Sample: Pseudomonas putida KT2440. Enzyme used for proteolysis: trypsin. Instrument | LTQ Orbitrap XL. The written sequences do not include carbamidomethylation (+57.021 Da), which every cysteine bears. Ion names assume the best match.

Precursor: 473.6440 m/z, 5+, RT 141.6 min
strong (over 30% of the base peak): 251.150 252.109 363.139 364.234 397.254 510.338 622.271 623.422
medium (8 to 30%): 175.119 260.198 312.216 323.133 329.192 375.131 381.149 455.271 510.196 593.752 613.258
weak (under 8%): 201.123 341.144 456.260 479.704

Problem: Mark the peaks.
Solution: 260.198: y2 | 397.254: y3 | 510.338: y4 | 623.422: y5 | 312.216: y5++ | 252.109: b2 | 381.149: b3 | 510.196: b4 | 479.704: b7++ | 593.752: b9++ | 622.271: b10++ | 363.139: b3-H2O | 613.258: b10-H2O++ | 251.150: internal LH | 364.234: internal ILH

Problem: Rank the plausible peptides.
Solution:
  HNEEYERVEGLDNGVILHLK [99%]

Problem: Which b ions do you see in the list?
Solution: b2, b3, b4, b7, b9 and b10.